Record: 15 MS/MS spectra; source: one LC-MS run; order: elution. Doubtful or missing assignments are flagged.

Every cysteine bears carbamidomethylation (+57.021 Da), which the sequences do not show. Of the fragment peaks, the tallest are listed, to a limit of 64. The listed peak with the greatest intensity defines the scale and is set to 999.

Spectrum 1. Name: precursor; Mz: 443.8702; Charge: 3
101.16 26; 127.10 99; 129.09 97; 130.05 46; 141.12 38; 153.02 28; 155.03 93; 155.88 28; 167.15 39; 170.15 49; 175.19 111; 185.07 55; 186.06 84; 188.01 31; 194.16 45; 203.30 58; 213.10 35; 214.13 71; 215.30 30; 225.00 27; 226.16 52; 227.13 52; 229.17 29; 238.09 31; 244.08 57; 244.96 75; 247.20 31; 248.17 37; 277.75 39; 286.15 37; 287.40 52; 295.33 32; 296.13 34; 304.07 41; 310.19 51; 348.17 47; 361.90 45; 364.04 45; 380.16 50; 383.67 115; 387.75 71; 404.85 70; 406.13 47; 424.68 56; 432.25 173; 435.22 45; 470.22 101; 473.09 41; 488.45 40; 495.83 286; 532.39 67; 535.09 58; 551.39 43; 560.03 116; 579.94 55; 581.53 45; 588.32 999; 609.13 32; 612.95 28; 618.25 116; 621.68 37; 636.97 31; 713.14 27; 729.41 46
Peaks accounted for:
  127.10 a2
  155.03 b2
  175.19 y1
  406.13 y3
  495.83 y8 2+
  560.03 y9 2+
  588.32 y10 2+
  618.25 y5
Call: GPGQSERPDCAR
Confidence in the match: 0.99

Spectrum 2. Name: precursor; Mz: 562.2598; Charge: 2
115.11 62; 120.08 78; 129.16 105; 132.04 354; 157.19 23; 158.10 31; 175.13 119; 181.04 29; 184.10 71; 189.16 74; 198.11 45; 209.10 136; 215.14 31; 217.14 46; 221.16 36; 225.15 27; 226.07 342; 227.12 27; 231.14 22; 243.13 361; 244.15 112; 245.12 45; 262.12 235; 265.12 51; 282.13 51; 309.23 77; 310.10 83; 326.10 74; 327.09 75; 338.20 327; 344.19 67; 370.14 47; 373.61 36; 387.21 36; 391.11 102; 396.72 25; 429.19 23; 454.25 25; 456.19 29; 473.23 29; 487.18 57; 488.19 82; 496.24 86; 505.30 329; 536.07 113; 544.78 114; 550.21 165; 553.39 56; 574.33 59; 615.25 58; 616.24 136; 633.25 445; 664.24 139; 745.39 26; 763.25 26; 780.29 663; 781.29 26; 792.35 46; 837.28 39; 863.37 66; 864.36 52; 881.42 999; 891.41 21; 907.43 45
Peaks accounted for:
  120.08 immonium F
  157.19 y1-H2O
  158.10 y1-NH3
  175.13 y1
  215.14 a2
  225.15 b2-H2O
  226.07 b2-NH3
  243.13 b2
  262.12 y2
  326.10 b3-H2O
  327.09 b3-NH3
  344.19 b3
  391.11 y3
  473.23 b4-H2O
  487.18 y4-H2O
  488.19 y4-NH3
  496.24 y8-H2O 2+
  505.30 y4
  615.25 y5-H2O
  616.24 y5-NH3
  633.25 y5
  780.29 y6
  781.29 y6 isotope
  863.37 y7-H2O
  881.42 y7
Call: NQTFQNESR
Confidence in the match: 0.99

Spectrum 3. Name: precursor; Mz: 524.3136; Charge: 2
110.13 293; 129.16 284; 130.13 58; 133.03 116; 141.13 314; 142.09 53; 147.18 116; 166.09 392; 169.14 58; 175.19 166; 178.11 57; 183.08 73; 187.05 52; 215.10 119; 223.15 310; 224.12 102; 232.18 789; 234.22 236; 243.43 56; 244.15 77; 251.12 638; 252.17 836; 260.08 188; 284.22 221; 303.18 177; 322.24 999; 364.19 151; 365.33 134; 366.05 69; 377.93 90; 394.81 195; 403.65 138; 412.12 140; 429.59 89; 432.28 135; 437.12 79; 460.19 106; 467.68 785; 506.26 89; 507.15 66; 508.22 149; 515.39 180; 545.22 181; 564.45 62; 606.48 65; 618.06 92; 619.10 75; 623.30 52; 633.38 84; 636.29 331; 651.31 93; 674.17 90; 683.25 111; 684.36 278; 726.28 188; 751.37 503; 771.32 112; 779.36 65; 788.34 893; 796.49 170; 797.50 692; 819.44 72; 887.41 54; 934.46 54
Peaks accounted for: none made
Call: no reliable match

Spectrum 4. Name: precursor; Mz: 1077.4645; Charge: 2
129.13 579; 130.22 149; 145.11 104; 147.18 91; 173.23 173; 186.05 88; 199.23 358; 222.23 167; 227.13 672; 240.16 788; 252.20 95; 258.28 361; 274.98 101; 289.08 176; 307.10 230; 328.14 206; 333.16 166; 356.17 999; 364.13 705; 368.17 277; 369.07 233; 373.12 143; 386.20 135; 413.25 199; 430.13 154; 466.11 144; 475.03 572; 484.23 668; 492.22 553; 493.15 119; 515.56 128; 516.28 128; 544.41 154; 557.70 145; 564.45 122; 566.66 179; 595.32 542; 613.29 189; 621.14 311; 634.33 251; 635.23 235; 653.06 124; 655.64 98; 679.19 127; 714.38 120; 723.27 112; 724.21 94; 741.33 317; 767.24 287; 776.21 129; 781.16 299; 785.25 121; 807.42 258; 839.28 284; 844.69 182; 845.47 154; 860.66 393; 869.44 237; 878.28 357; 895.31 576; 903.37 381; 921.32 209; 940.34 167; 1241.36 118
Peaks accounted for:
  129.13 y1-H2O
  145.11 a2
  147.18 y1
  289.08 y2-H2O
  307.10 y2
  364.13 y3
  492.22 y4
  493.15 y4 isotope
  621.14 y5
  781.16 y6
  785.25 b7
  878.28 y15 2+ or y7-NH3
  895.31 y7
  1241.36 y11
Call: ATPEEKEQGAAFNCEQGCK
Confidence in the match: 0.99

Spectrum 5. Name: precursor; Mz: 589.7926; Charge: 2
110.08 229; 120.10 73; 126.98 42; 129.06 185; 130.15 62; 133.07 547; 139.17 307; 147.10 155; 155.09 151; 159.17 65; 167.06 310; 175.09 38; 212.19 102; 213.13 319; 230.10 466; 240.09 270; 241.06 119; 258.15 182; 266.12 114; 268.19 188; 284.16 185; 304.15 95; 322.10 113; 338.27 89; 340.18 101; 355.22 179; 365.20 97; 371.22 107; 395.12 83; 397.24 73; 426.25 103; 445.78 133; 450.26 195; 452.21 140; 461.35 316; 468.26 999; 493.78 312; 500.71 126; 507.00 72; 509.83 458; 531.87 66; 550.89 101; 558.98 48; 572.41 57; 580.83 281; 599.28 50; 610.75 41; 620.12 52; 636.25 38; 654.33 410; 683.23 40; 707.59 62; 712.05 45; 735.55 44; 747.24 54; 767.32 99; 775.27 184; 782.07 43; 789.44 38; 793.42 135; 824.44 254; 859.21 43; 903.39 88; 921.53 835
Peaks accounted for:
  110.08 immonium H
  129.06 y1-H2O
  133.07 a1
  147.10 y1
  159.17 immonium W
  230.10 a2
  240.09 b2-H2O
  258.15 b2
  266.12 y2-H2O
  284.16 y2
  355.22 b3
  371.22 y3
  450.26 y4-H2O
  461.35 y8 2+
  468.26 y4
  509.83 y9 2+
  580.83 parent-H2O 2+
  636.25 y5-H2O
  654.33 y5
  767.32 y6
  824.44 y7
  921.53 y8
Call: CPPGIWPSHK
Confidence in the match: 0.99

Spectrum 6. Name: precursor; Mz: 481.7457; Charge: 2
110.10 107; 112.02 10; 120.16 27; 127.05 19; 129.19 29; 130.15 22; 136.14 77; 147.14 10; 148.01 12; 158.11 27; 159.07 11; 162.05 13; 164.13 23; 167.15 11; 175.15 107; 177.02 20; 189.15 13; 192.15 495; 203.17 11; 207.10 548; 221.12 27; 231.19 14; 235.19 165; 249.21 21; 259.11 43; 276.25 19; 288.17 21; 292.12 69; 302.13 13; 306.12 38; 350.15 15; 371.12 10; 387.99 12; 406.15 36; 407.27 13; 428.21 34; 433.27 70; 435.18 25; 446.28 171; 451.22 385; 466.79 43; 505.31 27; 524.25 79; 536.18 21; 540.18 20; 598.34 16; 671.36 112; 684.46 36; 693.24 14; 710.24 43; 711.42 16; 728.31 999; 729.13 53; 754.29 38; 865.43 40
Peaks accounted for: none made
Call: no reliable match

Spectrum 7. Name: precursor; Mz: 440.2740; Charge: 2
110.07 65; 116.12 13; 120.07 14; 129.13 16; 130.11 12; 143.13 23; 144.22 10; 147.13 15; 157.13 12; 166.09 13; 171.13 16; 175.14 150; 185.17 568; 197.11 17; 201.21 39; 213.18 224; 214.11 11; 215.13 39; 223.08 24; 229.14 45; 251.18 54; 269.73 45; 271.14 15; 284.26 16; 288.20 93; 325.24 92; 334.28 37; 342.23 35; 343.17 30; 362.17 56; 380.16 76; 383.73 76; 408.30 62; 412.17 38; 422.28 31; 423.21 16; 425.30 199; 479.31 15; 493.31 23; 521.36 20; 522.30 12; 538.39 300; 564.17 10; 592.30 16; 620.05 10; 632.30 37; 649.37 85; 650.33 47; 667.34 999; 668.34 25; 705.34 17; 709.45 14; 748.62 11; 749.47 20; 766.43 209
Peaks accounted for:
  110.07 immonium H
  175.14 y1
  185.17 a2
  213.18 b2
  269.73 y4 2+
  288.20 y2
  325.24 b3-NH3 or y5-H2O 2+
  334.28 y5 2+
  342.23 b3
  383.73 y6 2+
  408.30 y3-NH3
  425.30 y3
  538.39 y4
  649.37 y5-H2O
  667.34 y5
  668.34 y5 isotope
  749.47 y6-NH3
  766.43 y6
Call: LVEIHLR
Confidence in the match: 0.99

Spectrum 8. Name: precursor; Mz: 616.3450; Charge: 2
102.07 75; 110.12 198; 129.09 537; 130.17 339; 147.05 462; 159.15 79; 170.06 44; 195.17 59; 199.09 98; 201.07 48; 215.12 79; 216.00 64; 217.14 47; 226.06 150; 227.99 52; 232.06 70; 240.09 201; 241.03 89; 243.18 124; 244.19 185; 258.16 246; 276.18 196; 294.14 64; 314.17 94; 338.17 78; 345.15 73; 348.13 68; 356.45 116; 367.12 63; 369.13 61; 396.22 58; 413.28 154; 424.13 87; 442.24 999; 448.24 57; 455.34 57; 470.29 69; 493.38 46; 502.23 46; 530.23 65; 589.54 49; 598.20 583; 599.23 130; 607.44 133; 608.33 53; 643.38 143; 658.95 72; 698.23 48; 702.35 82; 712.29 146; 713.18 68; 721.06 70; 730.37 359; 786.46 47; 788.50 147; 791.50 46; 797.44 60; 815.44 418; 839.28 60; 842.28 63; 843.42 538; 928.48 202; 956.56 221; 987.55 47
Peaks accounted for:
  129.09 a1
  147.05 y1
  258.16 y2-H2O
  276.18 y2
  530.23 b4
  607.44 parent-H2O 2+
  643.38 b5
  702.35 y6
  712.29 b6-H2O
  713.18 b6-H2O isotope
  730.37 b6
  843.42 b7
  956.56 b8
Call: RMNQLSLLEK
Confidence in the match: 0.99

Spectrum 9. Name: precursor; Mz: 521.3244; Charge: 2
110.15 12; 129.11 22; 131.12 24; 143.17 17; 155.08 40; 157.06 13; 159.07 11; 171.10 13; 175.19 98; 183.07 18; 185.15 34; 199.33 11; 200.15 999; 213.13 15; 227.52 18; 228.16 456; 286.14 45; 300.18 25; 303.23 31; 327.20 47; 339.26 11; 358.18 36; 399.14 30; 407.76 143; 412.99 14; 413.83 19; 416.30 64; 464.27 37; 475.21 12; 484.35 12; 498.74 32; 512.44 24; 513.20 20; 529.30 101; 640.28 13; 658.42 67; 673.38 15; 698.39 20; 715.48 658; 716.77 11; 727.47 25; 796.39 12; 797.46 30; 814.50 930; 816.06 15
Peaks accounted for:
  200.15 a2 or y2-H2O
  228.16 b2
  327.20 b3
  358.18 y7 2+
  407.76 y8 2+
  512.44 parent-H2O 2+
  698.39 y7-NH3
  715.48 y7
  797.46 y8-NH3
  814.50 y8
Call: RAVLAELAAK
Confidence in the match: 0.75
Other possibilities: none of these (prob. 0.25)

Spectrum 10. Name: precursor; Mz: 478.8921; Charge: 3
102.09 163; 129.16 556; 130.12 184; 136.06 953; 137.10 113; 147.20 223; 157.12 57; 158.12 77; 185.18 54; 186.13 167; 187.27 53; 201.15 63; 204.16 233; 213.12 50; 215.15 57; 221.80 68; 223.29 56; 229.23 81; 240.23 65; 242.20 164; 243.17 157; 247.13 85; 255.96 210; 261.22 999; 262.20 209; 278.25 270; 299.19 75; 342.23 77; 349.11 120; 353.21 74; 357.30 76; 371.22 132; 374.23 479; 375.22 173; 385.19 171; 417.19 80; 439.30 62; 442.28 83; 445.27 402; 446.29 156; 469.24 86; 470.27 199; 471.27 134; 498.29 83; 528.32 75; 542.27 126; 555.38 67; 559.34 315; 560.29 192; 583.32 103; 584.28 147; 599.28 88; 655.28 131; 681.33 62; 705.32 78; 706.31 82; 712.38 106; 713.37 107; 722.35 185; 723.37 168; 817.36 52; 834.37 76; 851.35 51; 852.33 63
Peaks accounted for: none made
Call: no confident match

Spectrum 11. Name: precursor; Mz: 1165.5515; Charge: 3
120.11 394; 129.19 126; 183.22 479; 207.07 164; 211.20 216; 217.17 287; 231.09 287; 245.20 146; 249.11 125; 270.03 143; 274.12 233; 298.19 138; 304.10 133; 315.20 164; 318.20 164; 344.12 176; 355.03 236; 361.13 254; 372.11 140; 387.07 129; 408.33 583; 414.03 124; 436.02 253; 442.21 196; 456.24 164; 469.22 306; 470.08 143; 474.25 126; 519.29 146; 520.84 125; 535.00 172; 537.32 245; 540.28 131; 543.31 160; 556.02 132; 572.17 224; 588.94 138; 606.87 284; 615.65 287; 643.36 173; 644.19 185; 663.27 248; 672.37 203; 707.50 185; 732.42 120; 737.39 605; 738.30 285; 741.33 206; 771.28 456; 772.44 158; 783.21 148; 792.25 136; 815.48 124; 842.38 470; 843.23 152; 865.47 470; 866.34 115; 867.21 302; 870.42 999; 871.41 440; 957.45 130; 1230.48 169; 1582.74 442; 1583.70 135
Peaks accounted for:
  120.11 immonium F
  129.19 a1 or y1-H2O
  217.17 y2-NH3
  304.10 y3-NH3
  408.33 y4
  436.02 b8 2+
  469.22 b4
  537.32 y5
  572.17 b11 2+
  643.36 b6 or y13 2+
  672.37 b13 2+
  737.39 y7
  738.30 y7 isotope
  771.28 b7
  772.44 b7 isotope
  865.47 y17 2+
  870.42 b8
  871.41 b8 isotope
  957.45 b9
  1230.48 b12
  1582.74 y16
  1583.70 y16 isotope
Call: RPSQSSQVSEGSLSSFTFPLSGSSTSESLESSSK
Confidence in the match: 0.90

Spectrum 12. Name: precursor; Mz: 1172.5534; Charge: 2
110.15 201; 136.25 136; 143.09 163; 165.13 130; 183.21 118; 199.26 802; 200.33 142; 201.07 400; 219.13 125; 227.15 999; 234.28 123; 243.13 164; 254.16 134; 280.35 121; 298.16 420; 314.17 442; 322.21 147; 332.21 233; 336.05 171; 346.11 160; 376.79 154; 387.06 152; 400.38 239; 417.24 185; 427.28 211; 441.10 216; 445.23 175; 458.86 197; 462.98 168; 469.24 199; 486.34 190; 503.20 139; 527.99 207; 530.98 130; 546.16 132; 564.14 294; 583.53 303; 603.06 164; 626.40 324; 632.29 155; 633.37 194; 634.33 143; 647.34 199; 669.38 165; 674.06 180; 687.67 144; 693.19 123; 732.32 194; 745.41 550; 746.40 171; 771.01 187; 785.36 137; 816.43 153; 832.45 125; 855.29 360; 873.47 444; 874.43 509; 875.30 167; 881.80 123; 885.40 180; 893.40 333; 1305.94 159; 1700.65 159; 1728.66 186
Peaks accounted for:
  199.26 a2
  227.15 b2
  298.16 b3
  427.28 b4
  503.20 y4
  632.29 y5
  732.32 b7
  745.41 y6
  746.40 y6 isotope
  873.47 y7
Call: LLAEMSSFCGDMEKLETNLR
Confidence in the match: 0.90

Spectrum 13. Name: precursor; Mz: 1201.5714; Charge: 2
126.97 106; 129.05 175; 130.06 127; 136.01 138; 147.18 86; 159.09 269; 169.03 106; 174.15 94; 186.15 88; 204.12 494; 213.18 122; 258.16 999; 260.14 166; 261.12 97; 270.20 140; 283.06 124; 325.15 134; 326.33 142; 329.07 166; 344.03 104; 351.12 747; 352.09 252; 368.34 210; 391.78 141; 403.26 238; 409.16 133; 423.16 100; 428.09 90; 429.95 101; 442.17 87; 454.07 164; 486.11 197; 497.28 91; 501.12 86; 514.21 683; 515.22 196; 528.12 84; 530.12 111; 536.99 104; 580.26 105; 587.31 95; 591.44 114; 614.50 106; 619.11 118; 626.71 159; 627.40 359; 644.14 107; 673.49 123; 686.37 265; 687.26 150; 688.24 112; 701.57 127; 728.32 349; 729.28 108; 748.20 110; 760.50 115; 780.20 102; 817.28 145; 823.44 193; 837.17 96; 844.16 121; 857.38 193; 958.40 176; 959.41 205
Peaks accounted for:
  129.05 y1-H2O
  136.01 immonium Y
  147.18 y1
  159.09 b2
  204.12 y2
  258.16 b3
  351.12 y3
  352.09 y3 isotope
  486.11 b5
  514.21 y4
  627.40 y5
  728.32 y6
  729.28 y6 isotope
  857.38 y7
  958.40 y8
Call: TGVIDGPACNSLCVTETLYFGK
Confidence in the match: 0.99

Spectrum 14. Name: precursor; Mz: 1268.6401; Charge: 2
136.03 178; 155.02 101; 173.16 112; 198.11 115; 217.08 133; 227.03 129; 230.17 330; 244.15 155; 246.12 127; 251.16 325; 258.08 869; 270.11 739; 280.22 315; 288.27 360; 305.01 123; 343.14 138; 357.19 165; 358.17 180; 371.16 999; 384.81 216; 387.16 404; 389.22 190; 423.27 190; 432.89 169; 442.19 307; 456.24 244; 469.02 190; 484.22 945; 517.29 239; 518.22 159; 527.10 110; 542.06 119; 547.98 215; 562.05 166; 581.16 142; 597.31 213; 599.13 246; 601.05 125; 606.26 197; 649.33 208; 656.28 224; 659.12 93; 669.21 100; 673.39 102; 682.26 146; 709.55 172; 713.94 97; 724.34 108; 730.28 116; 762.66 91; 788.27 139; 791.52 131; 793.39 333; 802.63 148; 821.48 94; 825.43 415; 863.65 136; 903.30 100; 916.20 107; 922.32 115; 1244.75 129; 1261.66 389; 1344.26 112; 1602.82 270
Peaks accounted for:
  136.03 immonium Y
  155.02 b2-H2O
  173.16 b2
  270.11 b3-H2O
  288.27 b3
  517.29 y4
  793.39 y6
  922.32 y7
  1261.66 y10
  1602.82 y13
Call: ATDYPCLLILDPQNEFETLRK
Confidence in the match: 0.90

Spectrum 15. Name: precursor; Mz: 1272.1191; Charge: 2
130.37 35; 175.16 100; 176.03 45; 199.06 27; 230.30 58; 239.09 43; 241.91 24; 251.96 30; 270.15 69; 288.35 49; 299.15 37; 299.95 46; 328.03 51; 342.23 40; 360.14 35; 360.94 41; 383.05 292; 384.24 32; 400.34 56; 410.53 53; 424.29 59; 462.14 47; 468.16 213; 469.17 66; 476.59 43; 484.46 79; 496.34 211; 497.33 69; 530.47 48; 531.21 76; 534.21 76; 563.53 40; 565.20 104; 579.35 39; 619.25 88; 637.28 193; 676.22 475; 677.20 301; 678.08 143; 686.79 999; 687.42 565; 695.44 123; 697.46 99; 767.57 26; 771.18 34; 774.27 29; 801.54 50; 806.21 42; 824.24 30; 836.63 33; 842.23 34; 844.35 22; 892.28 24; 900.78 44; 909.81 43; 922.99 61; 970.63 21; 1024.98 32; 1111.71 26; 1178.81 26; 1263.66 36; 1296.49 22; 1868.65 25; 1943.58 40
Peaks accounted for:
  175.16 y1
  199.06 a2
  270.15 y2-H2O
  288.35 y2
  328.03 y3-NH3
  383.05 b4
  384.24 b4 isotope
  468.16 a5
  496.34 b5
  497.33 b5 isotope
  565.20 b6-H2O
  619.25 y5
  637.28 b7-NH3
  676.22 y6
  686.79 y12 2+
  697.46 a8
  774.27 y7-NH3
  836.63 y15 2+
  844.35 a9
  892.28 y8
  909.81 y16 2+
Call: (pyro)-QDVGISAAFLADVRPQTDGCNGLR
Confidence in the match: 0.90

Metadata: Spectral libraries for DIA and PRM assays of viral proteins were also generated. The digest was prepared with trypsin. Source instrument: Orbitrap Fusion Lumos. Expect fragment mass errors of up to 0.5 m/z.